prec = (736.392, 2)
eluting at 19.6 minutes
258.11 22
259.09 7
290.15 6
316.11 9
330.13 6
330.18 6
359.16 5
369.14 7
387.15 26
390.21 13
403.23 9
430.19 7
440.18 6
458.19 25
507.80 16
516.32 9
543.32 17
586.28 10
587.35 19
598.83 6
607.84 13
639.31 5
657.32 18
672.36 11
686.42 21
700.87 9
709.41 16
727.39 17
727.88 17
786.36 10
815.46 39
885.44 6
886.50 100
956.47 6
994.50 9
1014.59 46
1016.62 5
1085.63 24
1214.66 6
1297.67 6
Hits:
1. AGEEAKAEVALLDR (confident)
Modified residues: none
Formula: C62H106N18O23
Monoisotopic mass: 1470.7678 Da
Share of listed intensity explained: 91%
Backbone bonds with an ion: 13 of 13
From protein: Ribosome-binding ATPase YchF (ychF, A0A7Y4IQV7)
Position in protein: 157-170
Taxon: Myxococcus xanthus
Observed mass: 1470.769 Da
Order taken from the database: none
Assigned peaks:
290.15	y2
403.23	y3
516.32	y4
587.35	y5
686.42	y6
815.46	y7
886.50	y8
1014.59	y9
507.80	y9 2+
1085.63	y10
543.32	y10 2+
1214.66	y11
607.84	y11 2+
672.36	y12 2+
700.87	y13 2+
258.11	b3
387.15	b4
458.19	b5
586.28	b6
657.32	b7
786.36	b8
885.44	b9
956.47	b10
1297.67	b13
598.83	y11-H2O 2+
369.14	b4-H2O
440.18	b5-H2O
639.31	b7-H2O
359.16	a4
430.19	a5
727.39	parent-H2O 2+
727.88	parent-NH3 2+
316.11	int. GEE
330.13	int. EEA

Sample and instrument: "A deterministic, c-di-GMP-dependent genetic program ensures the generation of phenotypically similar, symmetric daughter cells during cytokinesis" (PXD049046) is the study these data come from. The sample is from Myxococcus xanthus. Sample details: material: cells; treatment: biotin 100 µM and cephalexin 35 µg/ml; time: 4 h; medium: 1% CTT liquid medium; extract: streptavidin enrichment of biotinylated proteins, on-bead tryptic digest. Proteolytic enzyme: trypsin. The mass spectrometer used was Orbitrap Exploris 480, with HCD as the fragmentation method.